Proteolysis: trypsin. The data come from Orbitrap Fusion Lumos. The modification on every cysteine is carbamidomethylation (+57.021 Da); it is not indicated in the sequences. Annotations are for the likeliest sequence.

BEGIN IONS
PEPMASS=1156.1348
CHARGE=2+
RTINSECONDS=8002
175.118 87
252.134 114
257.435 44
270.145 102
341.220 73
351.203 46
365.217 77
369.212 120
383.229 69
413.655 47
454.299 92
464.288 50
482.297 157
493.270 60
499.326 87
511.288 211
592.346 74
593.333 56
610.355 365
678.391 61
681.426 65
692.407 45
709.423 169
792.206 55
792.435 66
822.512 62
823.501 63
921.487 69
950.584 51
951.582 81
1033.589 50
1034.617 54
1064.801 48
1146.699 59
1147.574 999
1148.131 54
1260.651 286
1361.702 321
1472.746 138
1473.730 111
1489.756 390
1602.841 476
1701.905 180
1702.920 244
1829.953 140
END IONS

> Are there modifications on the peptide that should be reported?
No, there is none to report.

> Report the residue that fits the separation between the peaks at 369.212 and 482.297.
The two peaks differ by 113.085; this matches leucine or isoleucine (L/I), residue mass 113.084.

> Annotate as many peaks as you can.
y1 (175.118); y5 (678.391); y6 (792.435); y7 (921.487); y9 (1147.574); y10 (1260.651); y11 (1361.702); y12 (1489.756); y13 (1602.841); y14 (1701.905); y15 (1829.953); b4 (369.212); b5 (482.297); b6 (610.355); b7 (709.423); b8 (822.512); y12-NH3 (1472.746); b4-H2O (351.203); b5-H2O (464.288); b6-H2O (592.346); b6-NH3 (593.333); b10-H2O (1033.589); b11-H2O (1146.699); a4 (341.220); a5 (454.299); a7 (681.426); int. PAT-H2O (252.134); int. PAT (270.145); int. PATL (383.229); int. PATLQ (511.288); y14 isotope (1702.920)

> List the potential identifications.
VPATLQVLQTLPEENYQVLR
Estimated confidence: 0.99
Runners-up: nothing close